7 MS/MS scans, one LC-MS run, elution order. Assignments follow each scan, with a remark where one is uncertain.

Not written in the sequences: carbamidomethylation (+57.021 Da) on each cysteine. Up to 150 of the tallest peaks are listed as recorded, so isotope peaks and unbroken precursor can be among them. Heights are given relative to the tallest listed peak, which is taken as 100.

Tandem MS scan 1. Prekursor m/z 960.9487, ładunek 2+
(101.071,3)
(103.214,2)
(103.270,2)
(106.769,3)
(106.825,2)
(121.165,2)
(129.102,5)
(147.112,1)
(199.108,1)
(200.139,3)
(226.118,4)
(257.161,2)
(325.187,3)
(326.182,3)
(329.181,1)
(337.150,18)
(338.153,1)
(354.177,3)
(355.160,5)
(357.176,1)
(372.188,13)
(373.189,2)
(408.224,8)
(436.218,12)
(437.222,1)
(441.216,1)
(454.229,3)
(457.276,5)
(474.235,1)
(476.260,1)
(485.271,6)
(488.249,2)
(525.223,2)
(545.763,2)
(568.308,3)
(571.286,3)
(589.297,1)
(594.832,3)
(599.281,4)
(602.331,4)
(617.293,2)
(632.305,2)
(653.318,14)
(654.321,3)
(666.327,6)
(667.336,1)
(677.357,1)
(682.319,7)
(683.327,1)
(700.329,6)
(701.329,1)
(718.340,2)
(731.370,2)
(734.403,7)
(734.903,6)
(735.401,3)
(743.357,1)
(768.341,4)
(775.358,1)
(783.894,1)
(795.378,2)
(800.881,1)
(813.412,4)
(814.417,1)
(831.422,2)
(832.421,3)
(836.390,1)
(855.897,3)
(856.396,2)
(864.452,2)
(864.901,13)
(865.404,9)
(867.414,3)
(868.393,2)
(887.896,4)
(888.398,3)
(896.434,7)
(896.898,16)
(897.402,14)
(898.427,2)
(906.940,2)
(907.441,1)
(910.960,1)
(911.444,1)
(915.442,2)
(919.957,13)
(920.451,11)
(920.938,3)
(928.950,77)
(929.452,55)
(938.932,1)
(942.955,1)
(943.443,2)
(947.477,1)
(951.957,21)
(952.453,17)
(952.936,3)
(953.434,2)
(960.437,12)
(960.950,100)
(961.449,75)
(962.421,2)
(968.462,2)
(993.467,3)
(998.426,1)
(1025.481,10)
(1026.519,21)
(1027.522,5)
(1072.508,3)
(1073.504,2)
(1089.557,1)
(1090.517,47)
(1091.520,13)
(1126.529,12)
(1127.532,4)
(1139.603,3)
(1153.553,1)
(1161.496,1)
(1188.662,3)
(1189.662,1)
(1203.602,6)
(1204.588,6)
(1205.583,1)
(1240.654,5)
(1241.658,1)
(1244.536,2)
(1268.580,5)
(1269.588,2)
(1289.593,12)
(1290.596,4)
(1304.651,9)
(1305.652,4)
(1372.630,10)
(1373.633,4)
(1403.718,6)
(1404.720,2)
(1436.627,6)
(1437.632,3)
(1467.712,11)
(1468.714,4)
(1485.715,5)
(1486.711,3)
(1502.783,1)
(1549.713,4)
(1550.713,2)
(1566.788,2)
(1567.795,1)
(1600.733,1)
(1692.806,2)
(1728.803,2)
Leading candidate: KGADIM[Oxidation]YTGTVDCW[Trp->Kynurenin]RK - probable
Share of listed intensity explained: 56%; Cleavages seen: 13 of 15
Labelled peaks: 147.112 y1, 653.318 y4, 768.341 y5, 867.414 y6, 968.462 y7, 1025.481 y8, 1126.529 y9, 1289.593 y10, 1436.627 y11, 1549.713 y12, 775.358 y12++, 868.393 y14++, 896.898 y15++, 257.161 b3, 372.188 b4, 485.271 b5, 632.305 b6, 1153.553 b11, 1268.580 b12, 887.896 b15++, 129.102 y1-H2O, 476.260 y3-NH3, 1372.630 y11-CH4SO, 1485.715 y12-CH4SO, 743.357 y12-CH4SO++, 1600.733 y13-CH4SO, 836.390 y14-CH4SO++, 1728.803 y15-CH4SO, 864.901 y15-CH4SO++, 354.177 b4-H2O, 355.160 b4-NH3, 568.308 b6-CH4SO, 731.370 b7-CH4SO, 832.421 b8-CH4SO, 1089.557 b11-CH4SO, 1204.588 b12-CH4SO, 457.276 a5, 928.950 p-CH4SO++, 960.950 p++, 357.176 int(GADI), 373.189 b4 M+1, 654.321 y4 M+1, 865.404 y15-CH4SO++ M+1, 888.398 b15++ M+1, 897.402 y15++ M+1, 929.452 p-CH4SO++ M+1, 961.449 p++ M+1, 1127.532 y9 M+1, 1205.583 b12-CH4SO M+1, 1269.588 b12 M+1, 1290.596 y10 M+1, 1373.633 y11-CH4SO M+1, 1437.632 y11 M+1, 1486.711 y12-CH4SO M+1, 1550.713 y12 M+1

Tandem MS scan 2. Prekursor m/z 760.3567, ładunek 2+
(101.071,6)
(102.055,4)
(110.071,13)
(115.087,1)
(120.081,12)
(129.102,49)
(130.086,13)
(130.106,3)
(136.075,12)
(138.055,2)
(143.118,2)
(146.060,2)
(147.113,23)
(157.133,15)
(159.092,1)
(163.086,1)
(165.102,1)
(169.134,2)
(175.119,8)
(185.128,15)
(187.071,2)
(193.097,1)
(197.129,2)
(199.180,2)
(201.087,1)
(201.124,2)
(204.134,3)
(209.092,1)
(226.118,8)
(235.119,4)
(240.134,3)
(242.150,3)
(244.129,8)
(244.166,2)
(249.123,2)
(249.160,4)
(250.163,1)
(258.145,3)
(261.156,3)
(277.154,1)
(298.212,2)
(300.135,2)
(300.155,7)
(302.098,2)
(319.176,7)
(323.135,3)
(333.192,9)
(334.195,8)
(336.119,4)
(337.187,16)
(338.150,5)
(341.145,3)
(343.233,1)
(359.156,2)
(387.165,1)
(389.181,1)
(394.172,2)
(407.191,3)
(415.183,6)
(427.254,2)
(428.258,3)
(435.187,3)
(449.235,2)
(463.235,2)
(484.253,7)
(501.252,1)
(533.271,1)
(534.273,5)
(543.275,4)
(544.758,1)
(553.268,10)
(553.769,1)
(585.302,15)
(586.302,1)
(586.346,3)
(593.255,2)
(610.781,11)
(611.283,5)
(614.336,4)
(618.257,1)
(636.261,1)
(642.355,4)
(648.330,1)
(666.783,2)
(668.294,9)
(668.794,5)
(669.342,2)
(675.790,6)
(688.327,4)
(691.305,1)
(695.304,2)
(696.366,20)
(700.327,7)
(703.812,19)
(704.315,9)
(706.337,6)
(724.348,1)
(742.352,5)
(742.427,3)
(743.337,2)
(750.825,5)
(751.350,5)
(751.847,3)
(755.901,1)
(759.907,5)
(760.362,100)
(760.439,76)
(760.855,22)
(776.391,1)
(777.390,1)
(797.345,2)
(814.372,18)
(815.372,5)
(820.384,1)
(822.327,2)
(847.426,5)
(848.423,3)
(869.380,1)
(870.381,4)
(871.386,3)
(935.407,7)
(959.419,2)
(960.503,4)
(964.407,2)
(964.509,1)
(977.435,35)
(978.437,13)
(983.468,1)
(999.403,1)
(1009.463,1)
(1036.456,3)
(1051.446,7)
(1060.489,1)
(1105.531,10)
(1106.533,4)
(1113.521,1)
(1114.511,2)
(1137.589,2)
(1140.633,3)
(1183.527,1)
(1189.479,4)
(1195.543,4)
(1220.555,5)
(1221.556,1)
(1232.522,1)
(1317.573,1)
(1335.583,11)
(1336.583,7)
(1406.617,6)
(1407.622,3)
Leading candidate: IADDKYNDTFW[Trp->Kynurenin]K - probable
Share of listed intensity explained: 50%; Cleavages seen: 11 of 11; Organism: Homo sapiens
Labelled peaks: 147.113 y1, 337.187 y2, 484.253 y3, 585.302 y4, 700.327 y5, 814.372 y6, 977.435 y7, 1105.531 y8, 553.268 y8++, 1220.555 y9, 610.781 y9++, 1335.583 y10, 668.294 y10++, 1406.617 y11, 703.812 y11++, 185.128 b2, 300.155 b3, 415.183 b4, 543.275 b5, 706.337 b6, 820.384 b7, 935.407 b8, 1036.456 b9, 1183.527 b10, 129.102 y1-H2O, 130.086 y1-NH3, 319.176 y2-H2O, 797.345 y6-NH3, 959.419 y7-H2O, 544.758 y8-NH3++, 1317.573 y10-H2O, 695.304 y11-NH3++, 688.327 b6-H2O, 157.133 a2, 751.350 p-H2O++, 187.071 int(AD), 244.129 int(DK), 249.123 int(TF), 302.098 int(ADD), 338.150 int(FW[Trp->Kynurenin]), 359.156 int(DDK), 407.191 int(DKY), 120.081 immonium F, 136.075 immonium Y, 159.092 immonium W, 130.106 y1-H2O M+1, 553.769 y8++ M+1, 586.302 y4 M+1, 611.283 y9++ M+1, 668.794 y10++ M+1, 704.315 y11++ M+1, 751.847 p-H2O++ M+1, 815.372 y6 M+1, 978.437 y7 M+1, 1106.533 y8 M+1, 1221.556 y9 M+1, 1336.583 y10 M+1, 1407.622 y11 M+1

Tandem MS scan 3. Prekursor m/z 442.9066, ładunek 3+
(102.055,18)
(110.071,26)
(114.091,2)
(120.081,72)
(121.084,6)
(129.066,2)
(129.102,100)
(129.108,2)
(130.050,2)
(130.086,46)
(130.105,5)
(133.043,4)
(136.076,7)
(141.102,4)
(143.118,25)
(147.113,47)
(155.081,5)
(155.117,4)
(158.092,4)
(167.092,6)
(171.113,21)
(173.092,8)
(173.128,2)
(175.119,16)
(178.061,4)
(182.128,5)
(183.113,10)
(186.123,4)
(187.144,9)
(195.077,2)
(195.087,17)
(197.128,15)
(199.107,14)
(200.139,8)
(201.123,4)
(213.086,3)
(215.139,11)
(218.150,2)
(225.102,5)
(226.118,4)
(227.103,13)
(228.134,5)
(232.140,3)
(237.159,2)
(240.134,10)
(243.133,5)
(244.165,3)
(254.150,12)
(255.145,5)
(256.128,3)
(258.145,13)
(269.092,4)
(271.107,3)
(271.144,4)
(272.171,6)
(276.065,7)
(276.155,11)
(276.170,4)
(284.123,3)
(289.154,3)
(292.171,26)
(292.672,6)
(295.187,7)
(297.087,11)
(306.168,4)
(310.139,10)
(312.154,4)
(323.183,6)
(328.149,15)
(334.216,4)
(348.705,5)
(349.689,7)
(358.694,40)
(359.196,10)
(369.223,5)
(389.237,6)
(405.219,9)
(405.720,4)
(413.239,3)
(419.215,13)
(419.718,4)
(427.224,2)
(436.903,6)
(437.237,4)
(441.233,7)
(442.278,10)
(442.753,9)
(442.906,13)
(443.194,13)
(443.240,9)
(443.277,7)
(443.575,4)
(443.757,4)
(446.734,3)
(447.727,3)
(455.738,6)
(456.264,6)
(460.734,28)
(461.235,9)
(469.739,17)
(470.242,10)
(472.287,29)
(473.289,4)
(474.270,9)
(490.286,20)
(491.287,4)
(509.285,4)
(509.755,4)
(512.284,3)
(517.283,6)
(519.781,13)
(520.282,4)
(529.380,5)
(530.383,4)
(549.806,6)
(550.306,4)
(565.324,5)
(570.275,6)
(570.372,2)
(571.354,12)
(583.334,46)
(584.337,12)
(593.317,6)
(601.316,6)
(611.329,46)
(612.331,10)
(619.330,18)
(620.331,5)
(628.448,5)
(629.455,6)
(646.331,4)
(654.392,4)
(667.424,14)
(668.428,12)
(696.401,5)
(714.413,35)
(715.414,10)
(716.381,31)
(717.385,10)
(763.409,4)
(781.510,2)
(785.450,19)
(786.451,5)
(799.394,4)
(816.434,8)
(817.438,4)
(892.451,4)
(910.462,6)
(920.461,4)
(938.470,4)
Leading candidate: [Formyl]-LFKGHPETLEK - probable
Share of listed intensity explained: 62%; Cleavages seen: 10 of 10; Organism: Homo sapiens
Labelled peaks: 147.113 y1, 276.155 y2, 389.237 y3, 490.286 y4, 619.330 y5, 716.381 y6, 358.694 y6++, 427.224 y7++, 910.462 y8, 455.738 y8++, 519.781 y9++, 593.317 y10++, 289.154 b2, 474.270 b4, 611.329 b5, 306.168 b5++, 419.215 b7++, 938.470 b8, 469.739 b8++, 129.102 y1-H2O, 130.086 y1-NH3, 258.145 y2-H2O, 601.316 y5-H2O, 349.689 y6-H2O++, 892.451 y8-H2O, 271.144 b2-H2O, 456.264 b4-H2O, 920.461 b8-H2O, 460.734 b8-H2O++, 114.091 a1, 583.334 a5, 436.903 p-H2O+++, 442.906 p+++, 167.092 int(GH-CO), 186.123 int(KG), 187.144 int(TL-CO), 195.087 int(GH), 197.128 int(TL-H2O), 199.107 int(PE-CO), 215.139 int(TL), 227.103 int(PE), 243.133 int(LE), 276.170 int(FK), 310.139 int(PET-H2O), 323.183 int(KGH), 328.149 int(PET), 441.233 int(PETL), 570.275 int(PETLE), 102.055 immonium E, 110.071 immonium H, 120.081 immonium F, 121.084 immonium F M+1, 359.196 y6++ M+1, 419.718 b7++ M+1, 437.237 p-H2O+++ M+1, 443.240 p+++ M+1, 443.575 p+++ M+2, 461.235 b8-H2O++ M+1, 470.242 b8++ M+1, 491.287 y4 M+1, 520.282 y9++ M+1, 584.337 a5 M+1, 612.331 b5 M+1, 620.331 y5 M+1, 717.385 y6 M+1

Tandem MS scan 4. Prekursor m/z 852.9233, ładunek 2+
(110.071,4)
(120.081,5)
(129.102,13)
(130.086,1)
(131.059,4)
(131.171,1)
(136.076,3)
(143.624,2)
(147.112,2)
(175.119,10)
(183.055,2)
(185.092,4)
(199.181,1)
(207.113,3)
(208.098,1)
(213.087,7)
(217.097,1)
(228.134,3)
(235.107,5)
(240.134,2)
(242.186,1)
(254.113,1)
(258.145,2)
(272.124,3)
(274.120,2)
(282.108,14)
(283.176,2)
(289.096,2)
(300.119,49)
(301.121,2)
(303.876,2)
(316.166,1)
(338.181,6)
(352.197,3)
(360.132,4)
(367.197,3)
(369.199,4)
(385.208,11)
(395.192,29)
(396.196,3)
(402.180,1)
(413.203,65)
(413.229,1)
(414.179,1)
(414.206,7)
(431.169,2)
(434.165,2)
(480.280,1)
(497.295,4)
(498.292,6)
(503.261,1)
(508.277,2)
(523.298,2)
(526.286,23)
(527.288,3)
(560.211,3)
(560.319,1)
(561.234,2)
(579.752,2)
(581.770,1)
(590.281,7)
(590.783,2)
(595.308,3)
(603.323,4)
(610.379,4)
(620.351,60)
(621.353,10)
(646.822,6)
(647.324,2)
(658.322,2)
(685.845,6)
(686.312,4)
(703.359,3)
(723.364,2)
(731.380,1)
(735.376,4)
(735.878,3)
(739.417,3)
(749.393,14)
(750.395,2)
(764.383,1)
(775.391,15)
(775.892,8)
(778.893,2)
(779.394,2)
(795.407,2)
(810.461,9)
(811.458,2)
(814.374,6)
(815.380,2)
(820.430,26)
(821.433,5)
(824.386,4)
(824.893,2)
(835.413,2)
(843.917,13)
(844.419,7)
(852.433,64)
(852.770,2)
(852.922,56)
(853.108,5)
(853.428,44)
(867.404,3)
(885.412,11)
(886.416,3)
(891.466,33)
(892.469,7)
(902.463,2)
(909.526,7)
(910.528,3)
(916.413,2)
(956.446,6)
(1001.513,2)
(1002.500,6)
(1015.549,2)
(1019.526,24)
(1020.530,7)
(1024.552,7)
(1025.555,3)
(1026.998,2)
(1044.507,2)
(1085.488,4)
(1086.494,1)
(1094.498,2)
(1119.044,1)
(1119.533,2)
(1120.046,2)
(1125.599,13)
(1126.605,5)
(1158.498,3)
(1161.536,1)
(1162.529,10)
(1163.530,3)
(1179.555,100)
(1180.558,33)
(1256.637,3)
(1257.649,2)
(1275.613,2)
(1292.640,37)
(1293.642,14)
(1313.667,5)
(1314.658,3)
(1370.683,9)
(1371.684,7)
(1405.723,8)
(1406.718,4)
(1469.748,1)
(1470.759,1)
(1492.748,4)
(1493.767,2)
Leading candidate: FSVGGMTDVAEIKGHR via the M+1 peak - probable
Share of listed intensity explained: 19%; Cleavages seen: 14 of 15; Organism: Homo sapiens
Labelled peaks: 175.119 y1, 369.199 y3, 497.295 y4, 610.379 y5, 739.417 y6, 810.461 y7, 909.526 y8, 1024.552 y9, 1125.599 y10, 1256.637 y11, 1313.667 y12, 1370.683 y13, 685.845 y13++, 1469.748 y14, 735.376 y14++, 778.893 y15++, 235.107 b2, 217.097 b2-H2O, 316.166 b3-H2O, 207.113 a2, 843.917 p-NH3++, 852.433 p++, 110.071 immonium H, 120.081 immonium F, 735.878 y14++ M+1, 779.394 y15++ M+1, 811.458 y7 M+1, 844.419 p-NH3++ M+1, 910.528 y8 M+1, 1025.555 y9 M+1, 1126.605 y10 M+1, 1257.649 y11 M+1, 1371.684 y13 M+1, 1470.759 y14 M+1

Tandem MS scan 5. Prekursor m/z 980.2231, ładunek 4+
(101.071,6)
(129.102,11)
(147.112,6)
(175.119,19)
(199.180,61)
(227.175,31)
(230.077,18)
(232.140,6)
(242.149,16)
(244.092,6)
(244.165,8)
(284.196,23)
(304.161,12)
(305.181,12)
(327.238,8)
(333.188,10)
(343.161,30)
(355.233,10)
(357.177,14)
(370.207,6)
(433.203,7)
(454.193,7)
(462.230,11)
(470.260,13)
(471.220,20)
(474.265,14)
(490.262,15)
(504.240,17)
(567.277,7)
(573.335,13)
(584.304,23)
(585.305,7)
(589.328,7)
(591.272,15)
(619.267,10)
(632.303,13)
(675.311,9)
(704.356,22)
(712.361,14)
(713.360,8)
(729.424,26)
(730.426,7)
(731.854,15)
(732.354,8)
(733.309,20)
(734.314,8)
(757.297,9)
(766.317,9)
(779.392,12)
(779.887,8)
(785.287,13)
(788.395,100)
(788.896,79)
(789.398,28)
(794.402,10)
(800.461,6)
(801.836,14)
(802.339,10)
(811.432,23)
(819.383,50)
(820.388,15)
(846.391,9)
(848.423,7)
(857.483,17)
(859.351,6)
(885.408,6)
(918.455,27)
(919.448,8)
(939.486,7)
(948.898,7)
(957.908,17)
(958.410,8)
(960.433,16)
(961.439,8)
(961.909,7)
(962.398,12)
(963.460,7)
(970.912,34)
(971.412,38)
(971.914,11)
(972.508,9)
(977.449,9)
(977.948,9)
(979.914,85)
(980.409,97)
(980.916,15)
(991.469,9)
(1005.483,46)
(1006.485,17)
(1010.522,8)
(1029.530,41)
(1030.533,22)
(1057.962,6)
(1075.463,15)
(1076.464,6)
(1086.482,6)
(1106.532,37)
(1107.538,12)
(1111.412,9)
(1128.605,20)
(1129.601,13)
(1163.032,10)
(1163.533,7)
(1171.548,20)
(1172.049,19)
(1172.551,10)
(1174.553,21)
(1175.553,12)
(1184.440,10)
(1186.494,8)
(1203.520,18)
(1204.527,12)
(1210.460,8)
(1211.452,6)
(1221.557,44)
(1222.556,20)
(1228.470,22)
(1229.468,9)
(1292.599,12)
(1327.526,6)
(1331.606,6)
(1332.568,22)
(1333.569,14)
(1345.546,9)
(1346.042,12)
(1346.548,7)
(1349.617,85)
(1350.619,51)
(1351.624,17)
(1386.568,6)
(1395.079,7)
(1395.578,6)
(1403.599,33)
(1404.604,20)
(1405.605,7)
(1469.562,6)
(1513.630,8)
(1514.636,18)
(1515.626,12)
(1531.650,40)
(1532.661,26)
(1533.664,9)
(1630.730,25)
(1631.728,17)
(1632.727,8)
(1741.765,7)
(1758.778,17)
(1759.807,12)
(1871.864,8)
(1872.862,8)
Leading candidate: ELEEKM[Oxidation]VSLLQEKN[Deamidated]DLQLQVQAEQDNLNDAEER via the M+2 peak - possible; ELEEKM[Oxidation]VSLLQ[Deamidated]EKNDLQLQVQAEQDNLNDAEER via the M+2 peak - unlikely; ELEEKM[Oxidation]VSLLQEKNDLQ[Deamidated]LQVQAEQDNLNDAEER via the M+2 peak - unlikely; ELEEKM[Oxidation]VSLLQEKNDLQLQVQAEQDNLNDAEER via the M+3 peak - unlikely
Organism: Homo sapiens
Labelled peaks (top candidate): 175.119 y1, 304.161 y2, 433.203 y3, 504.240 y4, 619.267 y5, 733.309 y6, 846.391 y7, 960.433 y8, 1075.463 y9, 1203.520 y10, 1332.568 y11, 1403.599 y12, 1531.650 y13, 1630.730 y14, 1758.778 y15, 1871.864 y16, 1186.494 y10-NH3, 1386.568 y12-NH3, 1514.636 y13-NH3, 1741.765 y15-NH3, 991.469 y17-H2O++, 1163.032 y20-H2O++, 343.161 int(DNL), 355.233 int(LLQ), 357.177 int(DLQ), 370.207 int(QLQ), 470.260 int(DLQL), 471.220 int(QDNL), 101.071 immonium Q, 734.314 y6 M+1, 961.439 y8 M+1, 1076.464 y9 M+1, 1163.533 y20-H2O++ M+1, 1204.527 y10 M+1, 1333.569 y11 M+1, 1404.604 y12 M+1, 1405.605 y12 M+2, 1532.661 y13 M+1, 1533.664 y13 M+2, 1631.728 y14 M+1, 1632.727 y14 M+2, 1872.862 y16 M+1

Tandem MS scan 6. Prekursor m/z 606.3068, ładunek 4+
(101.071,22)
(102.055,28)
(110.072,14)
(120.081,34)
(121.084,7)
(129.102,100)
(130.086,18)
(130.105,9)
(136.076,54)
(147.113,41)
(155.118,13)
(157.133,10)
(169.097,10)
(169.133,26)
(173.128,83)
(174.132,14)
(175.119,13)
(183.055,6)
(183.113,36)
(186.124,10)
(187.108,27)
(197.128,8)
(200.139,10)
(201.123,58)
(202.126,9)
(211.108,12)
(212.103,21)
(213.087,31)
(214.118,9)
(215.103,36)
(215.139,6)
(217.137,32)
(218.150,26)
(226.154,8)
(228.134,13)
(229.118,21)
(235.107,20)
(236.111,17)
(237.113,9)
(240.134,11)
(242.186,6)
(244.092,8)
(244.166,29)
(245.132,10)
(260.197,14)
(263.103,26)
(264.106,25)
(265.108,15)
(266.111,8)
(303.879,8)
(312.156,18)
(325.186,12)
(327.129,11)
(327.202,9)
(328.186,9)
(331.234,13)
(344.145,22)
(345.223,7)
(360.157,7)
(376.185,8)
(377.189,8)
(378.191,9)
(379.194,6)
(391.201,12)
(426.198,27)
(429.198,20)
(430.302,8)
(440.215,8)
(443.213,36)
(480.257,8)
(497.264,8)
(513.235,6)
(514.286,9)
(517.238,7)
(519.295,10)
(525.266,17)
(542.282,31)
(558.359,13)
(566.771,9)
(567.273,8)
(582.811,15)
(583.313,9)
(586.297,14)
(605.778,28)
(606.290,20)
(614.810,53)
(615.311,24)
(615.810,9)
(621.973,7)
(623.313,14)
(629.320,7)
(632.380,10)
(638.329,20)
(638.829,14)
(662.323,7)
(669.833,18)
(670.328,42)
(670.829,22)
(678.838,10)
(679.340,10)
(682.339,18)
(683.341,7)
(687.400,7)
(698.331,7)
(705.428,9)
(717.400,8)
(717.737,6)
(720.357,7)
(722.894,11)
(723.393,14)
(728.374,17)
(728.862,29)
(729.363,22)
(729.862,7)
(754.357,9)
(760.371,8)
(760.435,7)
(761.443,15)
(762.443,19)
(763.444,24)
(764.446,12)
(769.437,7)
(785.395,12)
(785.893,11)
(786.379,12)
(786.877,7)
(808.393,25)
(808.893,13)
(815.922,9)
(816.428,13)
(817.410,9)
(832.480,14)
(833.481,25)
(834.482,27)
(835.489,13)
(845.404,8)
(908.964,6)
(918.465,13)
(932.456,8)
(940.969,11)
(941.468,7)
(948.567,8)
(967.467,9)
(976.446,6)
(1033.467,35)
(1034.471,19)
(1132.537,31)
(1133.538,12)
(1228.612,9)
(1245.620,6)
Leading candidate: VDIDVPDVNVQGPDW[Trp->Kynurenin]HLKM[Oxidation]PK - probable
Share of listed intensity explained: 35%; Cleavages seen: 17 of 20; Organism: Homo sapiens
Labelled peaks: 147.113 y1, 244.166 y2, 391.201 y3, 519.295 y4, 632.380 y5, 769.437 y6, 480.257 y7++, 586.297 y9++, 1228.612 y10, 614.810 y10++, 678.838 y11++, 728.374 y12++, 785.395 y13++, 940.969 y16++, 215.103 b2, 328.186 b3, 443.213 b4, 542.282 b5, 754.357 b7, 967.467 b9, 129.102 y1-H2O, 130.086 y1-NH3, 226.154 y2-H2O, 327.202 y3-CH4SO, 582.811 y10-CH4SO++, 669.833 y11-H2O++, 670.328 y11-NH3++, 908.964 y16-CH4SO++, 932.456 y16-NH3++, 187.108 a2, 514.286 a5, 312.156 int(DVP), 344.145 int(DID), 426.198 int(PDVN), 525.266 int(PDVNV), 101.071 immonium Q, 110.072 immonium H, 130.105 y1-H2O M+1, 583.313 y10-CH4SO++ M+1, 615.311 y10++ M+1, 615.810 y10++ M+2, 670.829 y11-NH3++ M+1, 679.340 y11++ M+1, 785.893 y13++ M+1, 941.468 y16++ M+1

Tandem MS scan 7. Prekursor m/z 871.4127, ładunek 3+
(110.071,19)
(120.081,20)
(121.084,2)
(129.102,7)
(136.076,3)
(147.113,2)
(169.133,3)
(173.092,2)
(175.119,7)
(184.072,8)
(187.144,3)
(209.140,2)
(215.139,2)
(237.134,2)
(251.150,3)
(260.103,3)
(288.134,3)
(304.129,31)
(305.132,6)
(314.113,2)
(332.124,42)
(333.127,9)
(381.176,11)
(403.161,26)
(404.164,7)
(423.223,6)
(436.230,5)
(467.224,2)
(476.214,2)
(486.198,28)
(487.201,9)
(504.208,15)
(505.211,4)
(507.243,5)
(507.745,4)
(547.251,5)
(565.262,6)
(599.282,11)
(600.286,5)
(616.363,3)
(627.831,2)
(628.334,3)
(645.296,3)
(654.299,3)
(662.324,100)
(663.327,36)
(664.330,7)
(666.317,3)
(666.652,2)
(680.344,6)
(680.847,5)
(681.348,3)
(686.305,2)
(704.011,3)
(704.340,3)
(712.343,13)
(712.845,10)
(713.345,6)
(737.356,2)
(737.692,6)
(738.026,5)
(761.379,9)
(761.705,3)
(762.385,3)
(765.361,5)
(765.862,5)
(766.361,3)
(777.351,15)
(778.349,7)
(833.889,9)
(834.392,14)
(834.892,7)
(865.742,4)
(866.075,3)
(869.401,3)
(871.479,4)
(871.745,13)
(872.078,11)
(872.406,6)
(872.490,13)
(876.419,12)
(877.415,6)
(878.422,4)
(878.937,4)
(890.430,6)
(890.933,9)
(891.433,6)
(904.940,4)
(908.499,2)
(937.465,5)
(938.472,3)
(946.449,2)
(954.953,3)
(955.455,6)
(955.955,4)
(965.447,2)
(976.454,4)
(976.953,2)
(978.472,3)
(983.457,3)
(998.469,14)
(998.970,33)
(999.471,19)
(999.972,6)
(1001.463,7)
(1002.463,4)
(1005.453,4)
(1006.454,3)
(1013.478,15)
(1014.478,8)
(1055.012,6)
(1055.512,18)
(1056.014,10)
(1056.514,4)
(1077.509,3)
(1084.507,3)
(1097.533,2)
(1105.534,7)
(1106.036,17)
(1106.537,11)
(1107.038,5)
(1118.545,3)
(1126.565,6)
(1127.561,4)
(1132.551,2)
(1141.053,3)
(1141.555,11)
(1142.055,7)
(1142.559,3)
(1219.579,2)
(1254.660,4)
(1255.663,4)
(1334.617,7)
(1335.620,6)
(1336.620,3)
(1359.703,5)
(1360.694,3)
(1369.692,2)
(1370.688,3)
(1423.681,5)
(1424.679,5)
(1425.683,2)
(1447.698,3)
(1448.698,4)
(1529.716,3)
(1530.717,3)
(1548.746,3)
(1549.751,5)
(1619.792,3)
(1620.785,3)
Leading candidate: GTFSQ[Ammonia-loss]LSELHCDKLHVDPENFR - likely
Labelled peaks: 175.119 y1, 436.230 y3, 662.324 y5, 777.351 y6, 876.419 y7, 1013.478 y8, 507.243 y8++, 1126.565 y9, 1254.660 y10, 627.831 y10++, 1369.692 y11, 1529.716 y12, 765.361 y12++, 833.889 y13++, 890.430 y14++, 954.953 y15++, 998.469 y16++, 1055.012 y17++, 504.208 b5, 946.449 b9, 645.296 y5-NH3, 288.134 b3-H2O, 486.198 b5-H2O, 599.282 b6-H2O, 476.214 a5, 865.742 p-NH3+++, 209.140 int(HV-CO), 237.134 int(HV), 251.150 int(LH), 467.224 int(SELH), 110.071 immonium H, 120.081 immonium F, 121.084 immonium F M+1, 487.201 b5-H2O M+1, 505.211 b5 M+1, 507.745 y8++ M+1, 600.286 b6-H2O M+1, 628.334 y10++ M+1, 663.327 y5 M+1, 664.330 y5 M+2, 765.862 y12++ M+1, 766.361 y12++ M+2, 778.349 y6 M+1, 834.392 y13++ M+1, 834.892 y13++ M+2, 866.075 p-NH3+++ M+1, 877.415 y7 M+1, 878.422 y7 M+2, 890.933 y14++ M+1, 891.433 y14++ M+2, 955.455 y15++ M+1, 955.955 y15++ M+2, 998.970 y16++ M+1, 999.471 y16++ M+2, 999.972 y16++ M+3, 1014.478 y8 M+1, 1127.561 y9 M+1, 1255.663 y10 M+1, 1370.688 y11 M+1, 1530.717 y12 M+1

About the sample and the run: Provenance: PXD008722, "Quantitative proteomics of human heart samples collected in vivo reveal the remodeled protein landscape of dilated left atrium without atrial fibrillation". This sample is of Homo sapiens origin. The sample: material: right atrium biopsy; clinical group: mitral valve regurgitation; fraction: 9. The peptides result from digestion with trypsin. Instrument = Q Exactive; fragmentation = HCD.